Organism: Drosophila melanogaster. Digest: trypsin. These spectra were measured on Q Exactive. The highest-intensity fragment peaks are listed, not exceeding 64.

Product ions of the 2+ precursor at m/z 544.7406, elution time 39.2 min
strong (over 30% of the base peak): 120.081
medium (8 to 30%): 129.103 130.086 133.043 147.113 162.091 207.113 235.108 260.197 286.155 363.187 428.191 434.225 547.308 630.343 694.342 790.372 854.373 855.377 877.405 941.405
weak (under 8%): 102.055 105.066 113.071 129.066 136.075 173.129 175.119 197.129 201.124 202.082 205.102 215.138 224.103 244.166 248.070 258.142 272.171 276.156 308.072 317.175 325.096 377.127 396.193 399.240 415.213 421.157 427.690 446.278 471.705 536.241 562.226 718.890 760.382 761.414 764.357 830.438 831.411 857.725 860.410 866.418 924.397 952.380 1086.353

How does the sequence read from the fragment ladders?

Converting the precursor at m/z 544.7406 (2+) to neutral mass gives 1087.467 Da.

We read the y series from the C-terminus, starting from water plus a proton (19.018):
y1 147.113: +128.095 = K
y2 276.156: +129.043 = E
y3 363.187: +87.031 = S
y4 434.225: +71.038 = A
y5 547.308: +113.083 = L/I
y6 694.342: +147.034 = M(+15.99)
y7 854.373: +160.031 = C(+57.02)
y8 941.405: +87.032 = S
From the last y ion to the whole peptide (MH+): 147.07 = F

The peptide comes out as FSC[+57.0215]M[+15.9949]LASEK, calculated mass 1087.468 Da. The ladders do not distinguish L from I.

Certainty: 99%
Peak labels: 147.113 is y1 | 276.156 is y2 | 363.187 is y3 | 434.225 is y4 | 547.308 is y5 | 694.342 is y6 | 854.373 is y7 | 427.690 is y7(2+) | 941.405 is y8 | 235.108 is b2 | 129.103 is y1-H2O | 130.086 is y1-NH3 | 258.142 is y2-H2O | 630.343 is y6-CH4SO | 790.372 is y7-CH4SO | 877.405 is y8-CH4SO | 377.127 is b3-H2O | 207.113 is a2 | 248.070 is SC[+57.0215] internal | 308.072 is C[+57.0215]M[+15.9949] internal | 421.157 is C[+57.0215]M[+15.9949]L internal | 102.055 is imm E | 120.081 is imm F | 133.043 is imm C(cam)